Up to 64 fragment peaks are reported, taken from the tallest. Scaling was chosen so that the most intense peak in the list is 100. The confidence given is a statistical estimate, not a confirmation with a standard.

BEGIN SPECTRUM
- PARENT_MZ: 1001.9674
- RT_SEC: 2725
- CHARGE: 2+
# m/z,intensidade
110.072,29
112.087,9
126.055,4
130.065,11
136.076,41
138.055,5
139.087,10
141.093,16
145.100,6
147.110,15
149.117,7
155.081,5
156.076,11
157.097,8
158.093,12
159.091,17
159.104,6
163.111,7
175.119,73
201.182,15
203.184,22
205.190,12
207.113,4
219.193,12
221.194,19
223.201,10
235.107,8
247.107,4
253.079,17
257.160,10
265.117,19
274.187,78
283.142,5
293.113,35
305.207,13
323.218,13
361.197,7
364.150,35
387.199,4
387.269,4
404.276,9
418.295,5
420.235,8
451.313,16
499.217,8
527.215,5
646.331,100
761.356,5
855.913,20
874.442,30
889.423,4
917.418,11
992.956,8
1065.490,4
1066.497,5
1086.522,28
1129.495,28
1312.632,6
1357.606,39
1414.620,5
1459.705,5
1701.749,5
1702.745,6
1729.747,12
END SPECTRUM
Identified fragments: 112.09 immonium R-NH3, 136.08 immonium Y, 158.09 y1-NH3, 159.09 immonium W, 175.12 y1, 207.11 internal-AY-CO, 235.11 internal-AY, 257.16 y2-NH3, 265.12 a2, 274.19 y2, 293.11 b2, 364.15 b3, 499.22 a4, 527.22 b4, 646.33 y5, 761.36 y6, 855.91 y14^2+, 874.44 y7, 889.42 a7, 917.42 b7, 992.96 prec-H2O^2+, 1086.52 y9, 1129.50 b9, 1312.63 y11-NH3, 1357.61 b11, 1414.62 b12, 1459.71 y12-NH3, 1701.75 a14, 1702.75 a14 isotope, 1729.75 b14
Suggested sequence: YEAYFSRPDIDGWEVR, 99%
Calculated monoisotopic mass: 2001.9221 Da; Precursor mass error: -0.9 ppm; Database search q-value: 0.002; Precursor neutral mass: 2001.920 Da

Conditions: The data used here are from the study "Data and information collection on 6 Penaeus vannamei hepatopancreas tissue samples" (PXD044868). Species: Penaeus vannamei. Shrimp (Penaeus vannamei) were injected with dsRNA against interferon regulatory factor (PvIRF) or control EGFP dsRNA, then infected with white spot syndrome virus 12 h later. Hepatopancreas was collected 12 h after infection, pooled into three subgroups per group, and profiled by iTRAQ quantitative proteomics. Proteolysis: trypsin. Measured on Q Exactive HF.